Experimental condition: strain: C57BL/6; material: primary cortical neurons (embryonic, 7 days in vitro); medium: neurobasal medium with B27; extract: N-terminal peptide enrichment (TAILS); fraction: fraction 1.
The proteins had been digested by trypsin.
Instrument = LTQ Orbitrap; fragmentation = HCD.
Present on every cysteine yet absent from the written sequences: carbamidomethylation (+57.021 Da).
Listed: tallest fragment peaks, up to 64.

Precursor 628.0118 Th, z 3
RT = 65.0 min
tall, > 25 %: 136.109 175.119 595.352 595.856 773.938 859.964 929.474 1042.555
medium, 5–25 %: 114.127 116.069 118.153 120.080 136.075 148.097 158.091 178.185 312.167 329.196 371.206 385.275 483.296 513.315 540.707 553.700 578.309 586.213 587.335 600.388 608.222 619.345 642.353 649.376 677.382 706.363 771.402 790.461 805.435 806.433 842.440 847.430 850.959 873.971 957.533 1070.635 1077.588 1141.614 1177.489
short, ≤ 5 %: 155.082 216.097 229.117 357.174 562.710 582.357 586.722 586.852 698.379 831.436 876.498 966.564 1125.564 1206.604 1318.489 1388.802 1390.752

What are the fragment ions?
175.119,y1
329.196,y3
513.315,y5
642.353,y6
771.402,y7
842.440,y8
929.474,y9
1042.555,y10
1141.614,y11
1388.802,y13
773.938,y15^2+
859.964,y17^2+
371.206,b7^2+
158.091,y1-NH3
312.167,y3-NH3
850.959,y17-H2O^2+
136.109,a1
155.082,int PG

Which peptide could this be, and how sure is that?
(me2+4)-MGDSASK(me2+4)VISAEEALPGR [fairly confident, 90%]

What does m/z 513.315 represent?
The identity of the m/z 513.315 peak is y5: the last 5 residues (ALPGR), charge 1+.

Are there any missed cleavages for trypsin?
Zero.

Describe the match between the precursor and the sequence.
The theoretical m/z is 628.0112, which gives an error of +1.0 ppm.